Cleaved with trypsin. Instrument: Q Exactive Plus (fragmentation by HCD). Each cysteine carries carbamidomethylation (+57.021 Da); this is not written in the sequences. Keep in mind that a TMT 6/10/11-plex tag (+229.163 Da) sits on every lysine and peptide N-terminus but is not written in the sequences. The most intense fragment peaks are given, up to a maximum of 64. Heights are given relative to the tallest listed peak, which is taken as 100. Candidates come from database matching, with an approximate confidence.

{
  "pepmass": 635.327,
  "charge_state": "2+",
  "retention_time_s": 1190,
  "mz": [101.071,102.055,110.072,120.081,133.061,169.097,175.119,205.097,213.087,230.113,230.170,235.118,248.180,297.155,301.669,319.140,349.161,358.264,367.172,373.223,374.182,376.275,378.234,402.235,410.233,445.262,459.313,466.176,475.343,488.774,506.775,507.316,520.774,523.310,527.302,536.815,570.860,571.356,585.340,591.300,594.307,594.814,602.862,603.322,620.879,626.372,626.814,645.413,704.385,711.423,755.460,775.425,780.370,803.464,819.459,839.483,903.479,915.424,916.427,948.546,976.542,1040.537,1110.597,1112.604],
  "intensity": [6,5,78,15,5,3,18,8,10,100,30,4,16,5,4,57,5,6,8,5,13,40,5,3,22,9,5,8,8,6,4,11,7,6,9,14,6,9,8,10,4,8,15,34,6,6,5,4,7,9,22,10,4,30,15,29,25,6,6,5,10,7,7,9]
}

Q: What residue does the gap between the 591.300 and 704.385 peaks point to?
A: The peaks are 113.085 apart, matching leucine or isoleucine (L/I) with residue mass 113.084.

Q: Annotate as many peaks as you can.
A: 133.061 [y1 +N] | 230.113 [y2 +P] | 367.172 [y3 +H] | 591.300 [b3 +M(+15.99)VD] | 704.385 [b4 +I] | 775.425 [b5 +A] | 903.479 [b6 +Q] | 1040.537 [b7 +H] | 520.774 [b7^2] | 213.087 [y2-NH3] | 349.161 [y3-H2O] | 527.302 [b3-CH4SO] | 711.423 [b5-CH4SO] | 839.483 [b6-CH4SO] | 976.542 [b7-CH4SO] | 626.814 [precursor-NH3^2] | 101.071 [imm(Q)] | 110.072 [imm(H)] | 230.170 [cleaved tag]

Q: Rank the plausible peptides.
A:
- M(+15.99)VDIAQHPN 0.99

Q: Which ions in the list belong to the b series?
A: b3, b4, b5, b6 and b7.

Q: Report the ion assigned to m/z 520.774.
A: m/z 520.774 is b7^2: the first 7 residues (MVDIAQH), charge 2+.

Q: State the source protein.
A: Disulfide reductase (DQK91_21720, A0A6P1ZBR9), residues 199 to 207.

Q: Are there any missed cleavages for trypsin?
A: None.